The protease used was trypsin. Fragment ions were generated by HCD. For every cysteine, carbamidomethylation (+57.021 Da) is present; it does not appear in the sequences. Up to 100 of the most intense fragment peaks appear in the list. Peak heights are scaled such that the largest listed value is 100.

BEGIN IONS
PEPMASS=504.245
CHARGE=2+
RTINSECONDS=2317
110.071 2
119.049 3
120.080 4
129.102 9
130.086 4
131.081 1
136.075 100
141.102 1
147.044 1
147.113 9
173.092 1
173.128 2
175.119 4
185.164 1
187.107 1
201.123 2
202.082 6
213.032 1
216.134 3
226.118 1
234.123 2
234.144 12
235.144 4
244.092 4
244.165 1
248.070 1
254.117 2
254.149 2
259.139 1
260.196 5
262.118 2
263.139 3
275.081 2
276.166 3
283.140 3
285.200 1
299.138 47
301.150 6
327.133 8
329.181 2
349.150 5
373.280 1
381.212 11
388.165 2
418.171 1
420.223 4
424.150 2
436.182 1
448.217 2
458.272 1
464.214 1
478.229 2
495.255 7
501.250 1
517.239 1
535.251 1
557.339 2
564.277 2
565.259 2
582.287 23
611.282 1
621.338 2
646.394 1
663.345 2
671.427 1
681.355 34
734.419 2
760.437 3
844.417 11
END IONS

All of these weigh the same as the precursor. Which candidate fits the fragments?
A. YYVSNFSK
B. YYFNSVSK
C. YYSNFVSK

A

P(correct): 99%
Fragment assignments:
| m/z | ion |
|---|---|
| 136.075 | Imm-Y |
| 299.138 | a2+ |
| 681.355 | y6+ |
| 582.287 | y5+ |
| 234.144 | y2+ |
| 844.417 | y7+ |
| 381.212 | y3+ |
| 129.102 | y1-H2O+ |
| 147.113 | y1+ |
| 327.133 | b2+ |
| 495.255 | y4+ |
| 301.150 | internal VSN |
| 202.082 | internal SN |
| 349.150 | internal SNF |
| 130.086 | y1-NH3+ |
| 235.144 | internal YV-CO |
| 120.080 | Imm-F |
| 283.140 | internal VSN-H2O |
| 263.139 | internal YV |
| 216.134 | y2-H2O+ |
| 663.345 | y6-H2O+ |
| 234.123 | internal NF-CO |
| 448.217 | internal VSNF |
| 262.118 | internal NF |
| 478.229 | y4-NH3+ |
| 564.277 | y5-H2O+ |
| 565.259 | y5-NH3+ |
| 187.107 | internal VS |
| 436.182 | internal SNFS |
| 464.214 | internal YVSN |